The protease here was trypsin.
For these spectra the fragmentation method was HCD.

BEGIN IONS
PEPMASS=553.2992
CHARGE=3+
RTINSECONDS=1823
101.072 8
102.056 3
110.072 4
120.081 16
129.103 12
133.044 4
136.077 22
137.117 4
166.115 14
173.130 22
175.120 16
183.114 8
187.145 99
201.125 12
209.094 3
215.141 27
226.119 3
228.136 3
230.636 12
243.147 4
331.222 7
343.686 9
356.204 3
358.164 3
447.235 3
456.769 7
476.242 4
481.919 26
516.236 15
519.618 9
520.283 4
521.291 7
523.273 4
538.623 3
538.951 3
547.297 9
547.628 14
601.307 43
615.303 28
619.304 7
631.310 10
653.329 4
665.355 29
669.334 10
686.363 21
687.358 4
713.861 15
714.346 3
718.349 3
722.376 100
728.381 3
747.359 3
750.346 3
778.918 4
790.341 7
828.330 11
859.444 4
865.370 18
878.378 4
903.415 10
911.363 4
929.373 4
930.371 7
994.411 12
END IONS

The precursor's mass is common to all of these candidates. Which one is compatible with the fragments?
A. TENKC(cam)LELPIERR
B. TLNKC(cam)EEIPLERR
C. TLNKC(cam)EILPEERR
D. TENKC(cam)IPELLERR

The answer is TLNKC(cam)EILPEERR, option C. Matched b and y ions: 6 for A, 11 for B, 14 for C and 6 for D.

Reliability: 99%
Peak annotations:
175.120 y1
331.222 y2
166.115 y2(2+)
230.636 y3(2+)
686.363 y5
343.686 y5(2+)
456.769 y7(2+)
521.291 y8(2+)
601.307 y9(2+)
665.355 y10(2+)
722.376 y11(2+)
481.919 y11(3+)
778.918 y12(2+)
519.618 y12(3+)
215.141 b2
859.444 b7
669.334 y5-17
713.861 y11-17(2+)
187.145 a2
547.297 parent-18(3+)
547.628 parent-17(3+)
228.136 internal LN
243.147 internal NK
102.056 Imm-E
133.044 Imm-C(cam)